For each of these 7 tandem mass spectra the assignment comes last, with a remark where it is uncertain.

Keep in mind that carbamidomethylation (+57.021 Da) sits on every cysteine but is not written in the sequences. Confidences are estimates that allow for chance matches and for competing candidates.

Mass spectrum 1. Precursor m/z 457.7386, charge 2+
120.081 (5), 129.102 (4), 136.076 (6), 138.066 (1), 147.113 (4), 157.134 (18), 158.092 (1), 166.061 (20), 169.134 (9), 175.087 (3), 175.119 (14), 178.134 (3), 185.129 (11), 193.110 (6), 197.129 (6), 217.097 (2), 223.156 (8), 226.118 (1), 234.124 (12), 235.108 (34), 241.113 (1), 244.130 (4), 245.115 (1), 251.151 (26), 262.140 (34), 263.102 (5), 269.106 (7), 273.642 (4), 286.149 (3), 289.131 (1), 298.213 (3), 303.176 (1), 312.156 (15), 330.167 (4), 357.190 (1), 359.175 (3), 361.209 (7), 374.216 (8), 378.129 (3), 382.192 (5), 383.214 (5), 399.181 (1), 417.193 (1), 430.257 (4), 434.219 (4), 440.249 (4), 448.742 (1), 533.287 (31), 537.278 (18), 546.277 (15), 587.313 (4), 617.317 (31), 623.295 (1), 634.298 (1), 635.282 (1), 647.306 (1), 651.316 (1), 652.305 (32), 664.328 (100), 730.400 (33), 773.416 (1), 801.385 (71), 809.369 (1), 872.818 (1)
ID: IHMVQMR
Confidence in the match: 0.85
Fragment ions:
120.081 5 n/a
129.102 4 n/a
136.076 6 n/a
138.066 1 n/a
147.113 4 n/a
157.134 18 n/a
158.092 1 y1-NH3
166.061 20 n/a
169.134 9 n/a
175.087 3 n/a
175.119 14 y1
178.134 3 n/a
185.129 11 n/a
193.110 6 n/a
197.129 6 n/a
217.097 2 n/a
223.156 8 a2
226.118 1 n/a
234.124 12 n/a
235.108 34 n/a
241.113 1 n/a
244.130 4 n/a
245.115 1 n/a
251.151 26 b2
262.140 34 n/a
263.102 5 n/a
269.106 7 n/a
273.642 4 n/a
286.149 3 n/a
289.131 1 y2-NH3
298.213 3 n/a
303.176 1 n/a
312.156 15 n/a
330.167 4 n/a
357.190 1 n/a
359.175 3 int. MVQ
361.209 7 n/a
374.216 8 n/a
378.129 3 n/a
382.192 5 b3
383.214 5 n/a
399.181 1 n/a
417.193 1 y3-NH3
430.257 4 n/a
434.219 4 y3
440.249 4 n/a
448.742 1 n/a
533.287 31 y4
537.278 18 n/a
546.277 15 n/a
587.313 4 n/a
617.317 31 n/a
623.295 1 n/a
634.298 1 n/a
635.282 1 n/a
647.306 1 y5-NH3
651.316 1 n/a
652.305 32 n/a
664.328 100 y5
730.400 33 n/a
773.416 1 n/a
801.385 71 y6
809.369 1 n/a
872.818 1 n/a

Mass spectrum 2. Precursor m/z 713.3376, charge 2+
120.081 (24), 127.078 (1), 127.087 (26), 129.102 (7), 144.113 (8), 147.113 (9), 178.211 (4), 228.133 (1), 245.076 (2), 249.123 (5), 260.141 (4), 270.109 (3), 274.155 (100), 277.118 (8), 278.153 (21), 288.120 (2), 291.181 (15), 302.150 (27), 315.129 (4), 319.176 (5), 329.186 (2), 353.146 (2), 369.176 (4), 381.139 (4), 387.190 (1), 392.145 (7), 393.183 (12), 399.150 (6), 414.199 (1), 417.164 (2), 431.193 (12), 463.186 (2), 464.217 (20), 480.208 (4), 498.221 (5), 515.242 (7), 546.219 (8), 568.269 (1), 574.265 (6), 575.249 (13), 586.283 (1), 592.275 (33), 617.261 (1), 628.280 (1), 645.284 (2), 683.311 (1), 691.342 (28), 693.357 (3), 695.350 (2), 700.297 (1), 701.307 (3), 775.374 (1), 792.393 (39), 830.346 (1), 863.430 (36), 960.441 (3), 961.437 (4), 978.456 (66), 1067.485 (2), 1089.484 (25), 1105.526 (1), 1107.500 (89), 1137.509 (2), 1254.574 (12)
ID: none found

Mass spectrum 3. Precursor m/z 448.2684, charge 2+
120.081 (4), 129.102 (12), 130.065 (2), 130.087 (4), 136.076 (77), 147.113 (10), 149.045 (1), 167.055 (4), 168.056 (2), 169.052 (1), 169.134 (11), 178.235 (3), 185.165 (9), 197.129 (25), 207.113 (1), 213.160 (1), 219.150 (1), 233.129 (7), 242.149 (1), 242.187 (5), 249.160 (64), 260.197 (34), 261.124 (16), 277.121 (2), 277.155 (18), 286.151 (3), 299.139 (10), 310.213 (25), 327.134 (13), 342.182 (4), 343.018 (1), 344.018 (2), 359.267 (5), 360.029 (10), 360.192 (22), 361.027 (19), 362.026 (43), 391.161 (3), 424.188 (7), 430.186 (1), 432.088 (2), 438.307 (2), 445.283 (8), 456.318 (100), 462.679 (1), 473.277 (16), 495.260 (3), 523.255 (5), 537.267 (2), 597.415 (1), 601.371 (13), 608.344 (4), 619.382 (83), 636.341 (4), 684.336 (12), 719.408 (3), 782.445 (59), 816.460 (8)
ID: IYYPVLK
Confidence in the match: 0.90
Not ruled out: LYYPVLK (prob. 0.05)
The I/L forms fit the peaks equally well.
Fragment ions for the leading candidate:
120.081 4 n/a
129.102 12 y1-H2O
130.065 2 n/a
130.087 4 y1-NH3
136.076 77 Imm-Y
147.113 10 y1
149.045 1 n/a
167.055 4 n/a
168.056 2 n/a
169.052 1 n/a
169.134 11 int. PV-CO
178.235 3 n/a
185.165 9 int. VL-CO
197.129 25 int. PV
207.113 1 n/a
213.160 1 int. VL
219.150 1 n/a
233.129 7 int. YP-CO
242.149 1 n/a
242.187 5 y2-H2O
249.160 64 a2
260.197 34 y2
261.124 16 int. YP
277.121 2 n/a
277.155 18 b2
286.151 3 n/a
299.139 10 int. YY-CO
310.213 25 int. PVL
327.134 13 int. YY
342.182 4 n/a
343.018 1 n/a
344.018 2 n/a
359.267 5 y3
360.029 10 n/a
360.192 22 int. YPV
361.027 19 n/a
362.026 43 n/a
391.161 3 n/a
424.188 7 int. YYP
430.186 1 n/a
432.088 2 n/a
438.307 2 y4-H2O
445.283 8 n/a
456.318 100 y4
462.679 1 n/a
473.277 16 int. YPVL
495.260 3 n/a
523.255 5 int. YYPV
537.267 2 b4
597.415 1 n/a
601.371 13 n/a
608.344 4 a5
619.382 83 y5
636.341 4 b5
684.336 12 n/a
719.408 3 n/a
782.445 59 y6
816.460 8 n/a

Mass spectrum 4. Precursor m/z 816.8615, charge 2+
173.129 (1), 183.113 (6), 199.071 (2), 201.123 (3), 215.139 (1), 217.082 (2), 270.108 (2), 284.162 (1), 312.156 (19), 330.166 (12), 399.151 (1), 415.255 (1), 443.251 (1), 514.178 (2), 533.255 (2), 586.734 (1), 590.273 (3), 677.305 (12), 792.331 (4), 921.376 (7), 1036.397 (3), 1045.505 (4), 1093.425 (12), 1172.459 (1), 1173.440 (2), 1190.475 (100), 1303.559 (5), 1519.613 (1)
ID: ISELPGDEDSGPTCR
Confidence in the match: 0.65
Not ruled out: VTELPGDEDSGPTCR (prob. 0.35)
More than one peptide fits the precursor and some of the fragments.
Fragment ions for the leading candidate:
173.129 1 a2
183.113 6 b2-H2O
199.071 2 int. SE-H2O
201.123 3 b2
215.139 1 n/a
217.082 2 int. SE
270.108 2 int. PGD
284.162 1 n/a
312.156 19 b3-H2O
330.166 12 b3
399.151 1 int. PGDE
415.255 1 a4
443.251 1 b4
514.178 2 int. PGDED
533.255 2 y4
586.734 1 y11-H2O++
590.273 3 y5
677.305 12 y6
792.331 4 y7
921.376 7 y8
1036.397 3 y9
1045.505 4 n/a
1093.425 12 y10
1172.459 1 y11-H2O
1173.440 2 y11-NH3
1190.475 100 y11
1303.559 5 y12
1519.613 1 n/a

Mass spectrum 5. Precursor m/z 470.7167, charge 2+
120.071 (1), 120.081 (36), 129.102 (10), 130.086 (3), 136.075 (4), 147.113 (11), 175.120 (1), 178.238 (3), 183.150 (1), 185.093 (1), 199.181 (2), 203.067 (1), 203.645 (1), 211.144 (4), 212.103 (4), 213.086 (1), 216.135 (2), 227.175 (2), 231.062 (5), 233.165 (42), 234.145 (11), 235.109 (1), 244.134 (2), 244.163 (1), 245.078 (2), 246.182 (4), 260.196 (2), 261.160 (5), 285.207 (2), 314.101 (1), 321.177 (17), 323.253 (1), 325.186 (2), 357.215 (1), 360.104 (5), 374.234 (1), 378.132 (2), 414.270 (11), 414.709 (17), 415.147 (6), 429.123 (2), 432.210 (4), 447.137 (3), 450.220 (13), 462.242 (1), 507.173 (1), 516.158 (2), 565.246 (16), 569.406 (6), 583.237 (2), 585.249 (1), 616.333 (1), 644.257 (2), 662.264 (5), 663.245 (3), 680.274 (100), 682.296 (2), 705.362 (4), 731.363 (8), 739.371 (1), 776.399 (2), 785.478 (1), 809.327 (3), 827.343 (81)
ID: LFDDESSK
Confidence in the match: 0.99
Fragment ions:
120.071 1 n/a
120.081 36 Imm-F
129.102 10 y1-H2O
130.086 3 y1-NH3
136.075 4 n/a
147.113 11 y1
175.120 1 n/a
178.238 3 n/a
183.150 1 n/a
185.093 1 n/a
199.181 2 n/a
203.067 1 int. DD-CO
203.645 1 n/a
211.144 4 n/a
212.103 4 n/a
213.086 1 n/a
216.135 2 y2-H2O
227.175 2 n/a
231.062 5 int. DD
233.165 42 a2
234.145 11 y2
235.109 1 n/a
244.134 2 n/a
244.163 1 n/a
245.078 2 int. DE
246.182 4 n/a
260.196 2 n/a
261.160 5 b2
285.207 2 n/a
314.101 1 n/a
321.177 17 y3
323.253 1 n/a
325.186 2 n/a
357.215 1 n/a
360.104 5 int. DDE
374.234 1 n/a
378.132 2 int. FDD
414.270 11 n/a
414.709 17 n/a
415.147 6 n/a
429.123 2 n/a
432.210 4 y4-H2O
447.137 3 int. DDES
450.220 13 y4
462.242 1 n/a
507.173 1 int. FDDE
516.158 2 n/a
565.246 16 y5
569.406 6 n/a
583.237 2 n/a
585.249 1 n/a
616.333 1 n/a
644.257 2 n/a
662.264 5 y6-H2O
663.245 3 y6-NH3
680.274 100 y6
682.296 2 n/a
705.362 4 n/a
731.363 8 n/a
739.371 1 n/a
776.399 2 n/a
785.478 1 n/a
809.327 3 y7-H2O
827.343 81 y7

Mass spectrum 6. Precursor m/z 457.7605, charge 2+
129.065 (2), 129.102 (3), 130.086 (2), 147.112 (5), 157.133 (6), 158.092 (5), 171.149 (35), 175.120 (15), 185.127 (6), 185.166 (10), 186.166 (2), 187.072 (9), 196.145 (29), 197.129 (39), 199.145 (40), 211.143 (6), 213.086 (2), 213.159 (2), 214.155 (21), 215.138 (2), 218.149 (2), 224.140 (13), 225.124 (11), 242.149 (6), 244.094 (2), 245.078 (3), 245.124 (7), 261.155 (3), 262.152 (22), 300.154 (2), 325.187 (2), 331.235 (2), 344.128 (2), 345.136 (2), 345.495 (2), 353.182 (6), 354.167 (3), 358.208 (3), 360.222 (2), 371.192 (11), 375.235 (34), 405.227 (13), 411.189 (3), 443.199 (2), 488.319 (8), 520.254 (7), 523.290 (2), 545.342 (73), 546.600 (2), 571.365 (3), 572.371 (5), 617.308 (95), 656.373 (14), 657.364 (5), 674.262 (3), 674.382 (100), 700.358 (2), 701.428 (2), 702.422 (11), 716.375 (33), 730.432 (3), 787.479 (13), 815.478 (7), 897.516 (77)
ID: VVVPDMVR
Confidence in the match: 0.85
Fragment ions:
129.065 2 n/a
129.102 3 n/a
130.086 2 n/a
147.112 5 n/a
157.133 6 n/a
158.092 5 y1-NH3
171.149 35 a2
175.120 15 y1
185.127 6 n/a
185.166 10 n/a
186.166 2 n/a
187.072 9 n/a
196.145 29 n/a
197.129 39 n/a
199.145 40 b2
211.143 6 n/a
213.086 2 n/a
213.159 2 n/a
214.155 21 n/a
215.138 2 n/a
218.149 2 n/a
224.140 13 n/a
225.124 11 n/a
242.149 6 n/a
244.094 2 n/a
245.078 3 n/a
245.124 7 n/a
261.155 3 n/a
262.152 22 n/a
300.154 2 y5-H2O++
325.187 2 n/a
331.235 2 n/a
344.128 2 int. PDM
345.136 2 n/a
345.495 2 n/a
353.182 6 n/a
354.167 3 n/a
358.208 3 n/a
360.222 2 n/a
371.192 11 n/a
375.235 34 n/a
405.227 13 y3
411.189 3 n/a
443.199 2 int. VPDM
488.319 8 n/a
520.254 7 y4
523.290 2 n/a
545.342 73 n/a
546.600 2 n/a
571.365 3 n/a
572.371 5 n/a
617.308 95 y5
656.373 14 n/a
657.364 5 n/a
674.262 3 n/a
674.382 100 n/a
700.358 2 n/a
701.428 2 n/a
702.422 11 n/a
716.375 33 y6
730.432 3 n/a
787.479 13 n/a
815.478 7 n/a
897.516 77 n/a

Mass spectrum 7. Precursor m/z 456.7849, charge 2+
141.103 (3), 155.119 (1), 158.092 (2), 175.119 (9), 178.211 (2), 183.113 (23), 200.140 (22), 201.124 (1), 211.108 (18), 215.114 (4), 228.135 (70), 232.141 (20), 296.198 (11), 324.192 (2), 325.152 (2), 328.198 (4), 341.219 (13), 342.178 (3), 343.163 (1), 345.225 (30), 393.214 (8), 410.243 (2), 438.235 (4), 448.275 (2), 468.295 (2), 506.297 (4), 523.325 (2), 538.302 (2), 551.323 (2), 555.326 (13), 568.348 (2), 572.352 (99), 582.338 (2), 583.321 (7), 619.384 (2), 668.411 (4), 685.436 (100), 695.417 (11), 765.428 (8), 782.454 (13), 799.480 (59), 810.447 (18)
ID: LNINLIGR
Confidence in the match: 0.95
Fragment ions:
141.103 3 n/a
155.119 1 n/a
158.092 2 y1-NH3
175.119 9 y1
178.211 2 n/a
183.113 23 n/a
200.140 22 a2
201.124 1 n/a
211.108 18 b2-NH3
215.114 4 y2-NH3
228.135 70 b2
232.141 20 y2
296.198 11 n/a
324.192 2 b3-NH3
325.152 2 n/a
328.198 4 y3-NH3
341.219 13 b3
342.178 3 int. NIN
343.163 1 n/a
345.225 30 y3
393.214 8 n/a
410.243 2 n/a
438.235 4 b4-NH3
448.275 2 parent-NH3++
468.295 2 n/a
506.297 4 n/a
523.325 2 n/a
538.302 2 n/a
551.323 2 b5-NH3
555.326 13 y5-NH3
568.348 2 b5
572.352 99 y5
582.338 2 n/a
583.321 7 n/a
619.384 2 n/a
668.411 4 y6-NH3
685.436 100 y6
695.417 11 n/a
765.428 8 n/a
782.454 13 y7-NH3
799.480 59 y7
810.447 18 n/a

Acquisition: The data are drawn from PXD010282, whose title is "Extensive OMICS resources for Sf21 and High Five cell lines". The study covers Spodoptera frugiperda and Trichoplusia ni. The proteins underwent trypsin digestion. These are deconvoluted peaks, so an ion of higher charge, the precursor included, can appear at its 1+ m/z.